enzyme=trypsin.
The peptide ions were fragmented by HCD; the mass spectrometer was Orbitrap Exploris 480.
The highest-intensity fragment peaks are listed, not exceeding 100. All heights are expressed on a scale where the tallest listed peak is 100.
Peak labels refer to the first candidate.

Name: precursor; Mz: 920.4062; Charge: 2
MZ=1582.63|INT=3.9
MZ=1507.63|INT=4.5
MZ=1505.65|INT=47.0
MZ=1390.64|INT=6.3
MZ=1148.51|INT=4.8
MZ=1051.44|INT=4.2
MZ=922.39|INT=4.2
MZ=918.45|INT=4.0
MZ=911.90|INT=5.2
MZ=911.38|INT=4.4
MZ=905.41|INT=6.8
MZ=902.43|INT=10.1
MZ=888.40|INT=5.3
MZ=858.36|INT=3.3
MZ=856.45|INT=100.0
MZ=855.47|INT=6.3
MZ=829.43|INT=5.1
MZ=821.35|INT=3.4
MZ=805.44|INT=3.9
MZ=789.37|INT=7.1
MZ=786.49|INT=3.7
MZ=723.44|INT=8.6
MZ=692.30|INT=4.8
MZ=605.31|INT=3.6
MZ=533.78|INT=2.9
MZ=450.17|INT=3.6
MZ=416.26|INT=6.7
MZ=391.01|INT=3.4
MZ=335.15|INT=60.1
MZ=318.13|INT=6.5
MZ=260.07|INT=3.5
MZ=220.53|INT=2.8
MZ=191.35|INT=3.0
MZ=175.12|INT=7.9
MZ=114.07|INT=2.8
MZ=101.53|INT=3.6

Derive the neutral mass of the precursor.
1838.798 Da. Working: subtract the proton mass 1.00728 from the m/z, then multiply by 2.

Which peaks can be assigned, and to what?
175.12 y1, 335.15 y2, 450.17 y3, 692.30 y5, 821.35 y6, 922.39 y7, 1051.44 y8, 318.13 b3, 789.37 b7, 1148.51 b10, 1390.64 b12, 1505.65 b13, 911.90 parent-NH3^2+

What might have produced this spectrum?
STEISRDETELEDC[Carbamidomethyl]R 0.99

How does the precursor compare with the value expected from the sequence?
Error in ppm: +1.4 (calculated m/z 920.4049).